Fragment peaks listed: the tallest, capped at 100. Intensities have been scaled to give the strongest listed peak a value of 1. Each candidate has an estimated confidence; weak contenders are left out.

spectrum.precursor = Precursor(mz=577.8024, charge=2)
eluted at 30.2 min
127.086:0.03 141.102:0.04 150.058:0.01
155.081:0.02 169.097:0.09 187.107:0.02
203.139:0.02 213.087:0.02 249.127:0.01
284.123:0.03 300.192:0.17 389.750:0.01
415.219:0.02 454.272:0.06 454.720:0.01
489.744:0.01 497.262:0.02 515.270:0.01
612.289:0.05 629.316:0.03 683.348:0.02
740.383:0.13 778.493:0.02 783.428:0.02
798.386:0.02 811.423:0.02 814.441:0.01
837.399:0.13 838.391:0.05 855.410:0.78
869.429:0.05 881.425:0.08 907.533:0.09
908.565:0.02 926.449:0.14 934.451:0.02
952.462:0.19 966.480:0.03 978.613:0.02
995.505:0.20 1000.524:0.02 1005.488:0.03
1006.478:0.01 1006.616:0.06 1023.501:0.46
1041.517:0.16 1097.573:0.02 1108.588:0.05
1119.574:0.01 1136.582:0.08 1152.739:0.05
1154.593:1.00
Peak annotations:
127.086 a2
141.102 PA-CO internal
155.081 b2
169.097 PA internal
203.139 y2
213.087 DP internal
284.123 DPA internal
300.192 y3
415.219 y4
497.262 b4
612.289 b5
740.383 b6
798.386 PWRDKD internal
814.441 y7
837.399 b7-H2O
838.391 b7-NH3
855.410 b7
934.451 b8-H2O
952.462 b8
995.505 a9
1000.524 y8
1005.488 b9-H2O
1006.478 b9-NH3
1023.501 b9
1097.573 y9
1154.593 p
Ranked matches:
* GPWRDKDPAL | 0.99
Modified residues: none | Precursor error: +1.9 ppm | Matched intensity: 77% | Bond coverage: 9 of 9 | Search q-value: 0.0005 | Protein: Interleukin-32 (IL32, P24001) | Location: 46-55 | Neutral mass: 1153.590 Da | Order taken from the database: none

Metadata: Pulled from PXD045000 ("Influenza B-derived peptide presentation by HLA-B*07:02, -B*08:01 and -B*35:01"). Species sampled: Homo sapiens. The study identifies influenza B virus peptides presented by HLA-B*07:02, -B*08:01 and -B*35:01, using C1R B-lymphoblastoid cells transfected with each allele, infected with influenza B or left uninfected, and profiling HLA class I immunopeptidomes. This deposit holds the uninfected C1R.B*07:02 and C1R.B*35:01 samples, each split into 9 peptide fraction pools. The sample: strain: C1R.B*07:02; material: B-lymphoblastoid cells; genotype: transfected with HLA-B*07:02; treatment: uninfected; extract: HLA class I peptides immunopurified with W6/32 antibody; fraction: pool 5. Protease digestion: not performed. The peptides were measured on Q Exactive.